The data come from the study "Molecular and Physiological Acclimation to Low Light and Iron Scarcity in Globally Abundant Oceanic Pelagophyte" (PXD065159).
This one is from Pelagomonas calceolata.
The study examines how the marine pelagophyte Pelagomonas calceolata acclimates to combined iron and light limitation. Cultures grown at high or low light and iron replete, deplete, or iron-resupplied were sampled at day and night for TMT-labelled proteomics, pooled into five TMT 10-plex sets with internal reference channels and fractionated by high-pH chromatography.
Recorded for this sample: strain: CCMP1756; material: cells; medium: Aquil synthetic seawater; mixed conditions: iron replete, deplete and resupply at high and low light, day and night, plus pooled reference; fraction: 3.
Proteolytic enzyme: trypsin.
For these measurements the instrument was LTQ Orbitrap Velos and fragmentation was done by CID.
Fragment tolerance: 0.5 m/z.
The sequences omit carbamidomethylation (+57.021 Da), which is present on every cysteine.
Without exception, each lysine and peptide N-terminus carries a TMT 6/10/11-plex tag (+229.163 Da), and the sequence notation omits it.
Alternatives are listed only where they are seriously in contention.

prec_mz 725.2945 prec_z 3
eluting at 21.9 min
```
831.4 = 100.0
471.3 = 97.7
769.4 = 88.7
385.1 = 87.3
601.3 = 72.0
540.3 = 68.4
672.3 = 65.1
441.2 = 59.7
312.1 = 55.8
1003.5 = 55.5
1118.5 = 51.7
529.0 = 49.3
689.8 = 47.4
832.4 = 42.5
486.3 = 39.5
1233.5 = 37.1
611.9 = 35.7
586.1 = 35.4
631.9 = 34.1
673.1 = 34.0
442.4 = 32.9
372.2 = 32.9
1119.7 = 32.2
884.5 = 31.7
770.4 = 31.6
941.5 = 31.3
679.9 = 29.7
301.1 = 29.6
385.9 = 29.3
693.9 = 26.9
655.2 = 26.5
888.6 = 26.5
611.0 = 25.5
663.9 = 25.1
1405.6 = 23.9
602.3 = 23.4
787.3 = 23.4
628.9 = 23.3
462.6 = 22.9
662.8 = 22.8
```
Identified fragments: {"312.1": "y2 +HR", "441.2": "y3 +E", "540.3": "y4 +V", "655.2": "y5 +D", "769.4": "y7 +GG", "884.5": "y8 +D", "941.5": "y9 +G", "471.3": "y9²⁺", "529.0": "y10²⁺ +D", "586.1": "y11²⁺ +D", "672.3": "y13²⁺ +GD", "787.3": "y15²⁺ +DD", "301.1": "b1 +A", "372.2": "b2 +A", "486.3": "b3 +N", "601.3": "b4 +D", "831.4": "b6 +DD", "888.6": "b7 +G", "1003.5": "b8 +D", "1118.5": "b9 +D", "1233.5": "b10 +D", "1405.6": "b12 +GD", "462.6": "y9-H2O²⁺ or y9-NH3²⁺", "602.3": "b4 13C", "770.4": "y7 13C", "832.4": "b6 13C", "1119.7": "b9 13C"}
Candidate: AANDDDGDDDGDGGDVEHR (confident)
Modified residues: only the fixed ones | Chemical formula: C80[13C]4H125N26[15N]O41 | Theoretical neutral mass: 2172.8631 Da | Precursor mass error: -0.6 ppm | Intensity explained: 73% | Bonds covered: 15 of 18 | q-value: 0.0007 | Precursor neutral mass: 2172.862 Da